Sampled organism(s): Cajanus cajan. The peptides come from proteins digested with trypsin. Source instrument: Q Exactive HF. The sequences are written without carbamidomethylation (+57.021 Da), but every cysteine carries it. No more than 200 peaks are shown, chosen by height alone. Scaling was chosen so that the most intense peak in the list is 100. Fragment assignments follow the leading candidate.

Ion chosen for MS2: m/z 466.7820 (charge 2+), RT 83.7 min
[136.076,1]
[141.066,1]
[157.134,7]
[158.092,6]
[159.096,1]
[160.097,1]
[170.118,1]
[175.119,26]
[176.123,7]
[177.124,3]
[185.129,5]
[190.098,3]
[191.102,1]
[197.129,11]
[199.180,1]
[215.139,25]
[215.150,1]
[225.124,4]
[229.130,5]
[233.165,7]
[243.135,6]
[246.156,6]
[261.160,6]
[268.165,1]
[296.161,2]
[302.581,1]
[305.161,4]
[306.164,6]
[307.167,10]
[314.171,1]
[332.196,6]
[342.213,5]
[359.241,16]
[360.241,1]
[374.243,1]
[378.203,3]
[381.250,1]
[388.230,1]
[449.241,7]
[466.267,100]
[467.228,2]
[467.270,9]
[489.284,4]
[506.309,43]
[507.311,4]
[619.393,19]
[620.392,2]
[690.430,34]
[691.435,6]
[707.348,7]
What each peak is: 175.12 is y1+ +R, 246.16 is y2+ +A, 359.24 is y3+ +L, 506.31 is y4+ +F, 619.39 is y5+ +L, 690.43 is y6+ +A, 243.14 is b2+ +EL, 314.17 is b3+ +A, 158.09 is y1-NH3+, 229.13 is y2-NH3+, 342.21 is y3-NH3+, 489.28 is y4-NH3+, 225.12 is b2-H2O+, 296.16 is b3-H2O+, 215.14 is a2+, 157.13 is internal LA-CO, 185.13 is internal LA, 233.17 is internal LF-CO, 261.16 is internal LF, 332.20 is internal ALF, 374.24 is internal LFL, 159.10 is y1-NH3+ iso1, 176.12 is y1+ iso1, 360.24 is y3+ iso1, 507.31 is y4+ iso1, 620.39 is y5+ iso1, 691.44 is y6+ iso1
Best candidate: ELALFLAR
ID confidence: secure, 99%
Modifications: none
Share of listed intensity explained: 59%
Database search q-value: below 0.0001
Protein match: Programmed cell death protein 4 (KK1_011563, A0A151TE45)
Position in protein: 516-523
Order not shown by the fragments: E1-L2